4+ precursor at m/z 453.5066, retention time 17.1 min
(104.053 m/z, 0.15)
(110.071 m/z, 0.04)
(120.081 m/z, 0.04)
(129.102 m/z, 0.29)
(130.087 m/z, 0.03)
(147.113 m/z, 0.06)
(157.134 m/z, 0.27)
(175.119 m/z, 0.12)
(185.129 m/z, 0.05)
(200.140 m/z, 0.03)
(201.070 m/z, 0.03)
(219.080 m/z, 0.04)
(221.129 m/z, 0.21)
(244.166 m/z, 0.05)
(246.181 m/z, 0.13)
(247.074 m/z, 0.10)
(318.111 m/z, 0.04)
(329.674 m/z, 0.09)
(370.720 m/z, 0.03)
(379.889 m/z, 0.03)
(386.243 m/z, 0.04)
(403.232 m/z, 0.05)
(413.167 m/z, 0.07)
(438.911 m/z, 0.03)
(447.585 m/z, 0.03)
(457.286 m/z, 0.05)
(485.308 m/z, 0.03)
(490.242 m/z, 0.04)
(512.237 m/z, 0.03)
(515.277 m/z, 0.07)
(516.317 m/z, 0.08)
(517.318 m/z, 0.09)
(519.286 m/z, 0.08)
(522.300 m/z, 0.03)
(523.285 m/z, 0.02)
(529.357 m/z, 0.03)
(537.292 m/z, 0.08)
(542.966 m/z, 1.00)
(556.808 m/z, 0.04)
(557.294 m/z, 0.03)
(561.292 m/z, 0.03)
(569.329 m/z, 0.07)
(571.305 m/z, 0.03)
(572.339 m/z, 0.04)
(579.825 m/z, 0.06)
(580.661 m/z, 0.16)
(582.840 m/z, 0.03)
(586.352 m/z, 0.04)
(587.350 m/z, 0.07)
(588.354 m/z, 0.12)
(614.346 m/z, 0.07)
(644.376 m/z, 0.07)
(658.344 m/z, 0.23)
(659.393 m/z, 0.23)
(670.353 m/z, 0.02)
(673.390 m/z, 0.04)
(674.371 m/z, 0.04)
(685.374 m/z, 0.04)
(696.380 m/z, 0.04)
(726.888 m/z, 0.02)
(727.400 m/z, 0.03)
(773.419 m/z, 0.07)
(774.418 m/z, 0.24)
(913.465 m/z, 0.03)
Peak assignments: 175.119 [y1], 644.376 [y6], 457.286 [y8 2+], 569.329 [y10 2+], 379.889 [y10 3+], 519.286 [y13 3+], 542.966 [y14 3+], 580.661 [y15 3+], 185.129 [b2], 403.232 [b4], 674.371 [b6], 696.380 [y12-NH3 2+], 157.134 [a2], 490.242 [int AFRD], 110.071 [Imm-H], 120.081 [Imm-F]
Possible peptides:
#1 AIAFRDSHIRPASTLR [confident]
PTMs: none; Calculated mass: 1809.9962 Da; Precursor error: +0.6 ppm; Bonds covered: 8 of 15; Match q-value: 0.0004; From protein: Proline--tRNA ligase (proS, B2UL92); Location: 421-436; Protein's organism: Akkermansia muciniphila; Residues whose order the peaks leave open: R5-D6, S7-H8, I9-R10, P11-L15
Probable co-eluting peptide: MDAALVER, charge 2, m/z 452.73; its peaks: 247.074 [b2], 318.111 [b3], 516.317 [y4], 587.350 [y5], 773.419 [y7]

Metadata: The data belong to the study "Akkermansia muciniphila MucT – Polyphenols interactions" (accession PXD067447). organism=Akkermansia muciniphila ATCC BAA-835. Proteins were cut into peptides with trypsin. Fragmentation was carried out by HCD, with Orbitrap Exploris 480 as the instrument.